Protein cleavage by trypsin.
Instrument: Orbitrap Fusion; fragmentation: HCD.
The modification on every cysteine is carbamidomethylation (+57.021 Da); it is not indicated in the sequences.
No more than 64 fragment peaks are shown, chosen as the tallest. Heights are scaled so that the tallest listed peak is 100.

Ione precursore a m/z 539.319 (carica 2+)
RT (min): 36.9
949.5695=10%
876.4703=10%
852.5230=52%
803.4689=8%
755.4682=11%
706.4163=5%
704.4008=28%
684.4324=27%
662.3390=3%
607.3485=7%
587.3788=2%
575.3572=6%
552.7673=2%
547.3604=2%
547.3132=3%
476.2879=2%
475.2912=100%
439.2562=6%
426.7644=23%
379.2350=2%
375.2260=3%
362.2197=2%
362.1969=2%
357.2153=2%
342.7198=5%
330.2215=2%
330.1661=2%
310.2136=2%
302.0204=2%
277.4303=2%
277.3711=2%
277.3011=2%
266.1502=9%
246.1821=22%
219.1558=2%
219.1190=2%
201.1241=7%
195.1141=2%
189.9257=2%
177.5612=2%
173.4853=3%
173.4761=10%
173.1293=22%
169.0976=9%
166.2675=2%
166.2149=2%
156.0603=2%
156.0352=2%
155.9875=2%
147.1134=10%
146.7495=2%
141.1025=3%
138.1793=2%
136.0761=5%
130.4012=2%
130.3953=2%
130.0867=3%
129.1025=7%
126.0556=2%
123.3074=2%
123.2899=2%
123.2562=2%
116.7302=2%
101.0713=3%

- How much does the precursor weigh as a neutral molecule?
  By the relation M = (m/z − 1.00728) × 2, M is 1076.623 Da.

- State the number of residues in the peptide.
  The peptide has 11 residues.

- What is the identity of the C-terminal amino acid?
  K, that is, lysine.

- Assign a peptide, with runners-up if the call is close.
  GAPPAPLVEVK [0.99]

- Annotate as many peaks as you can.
  a2	101.0713
y1-18	129.1025
y1-17	130.0867
int(AP-28)	141.1025
y1	147.1134
int(AP)	169.0976
int(PP)	195.1141
y2	246.1821
int(APP)	266.1502
int(PLV)	310.2136
y6^2+	342.7198
y3-18	357.2153
y3	375.2260
int(PAPL)	379.2350
y8^2+	426.7644
int(PLVE)	439.2562
y9^2+	475.2912
int(PPAPL)	476.2879
int(PPAPLV)	575.3572
y5	587.3788
int(PAPLVE)	607.3485
y6	684.4324
y7	755.4682
y8	852.5230
y9	949.5695

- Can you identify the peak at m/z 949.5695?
  m/z 949.5695 is y9: the last 9 residues (PPAPLVEVK), charge 1+.

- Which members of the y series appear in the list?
  y1, y2, y3, y5, y6, y7, y8 and y9.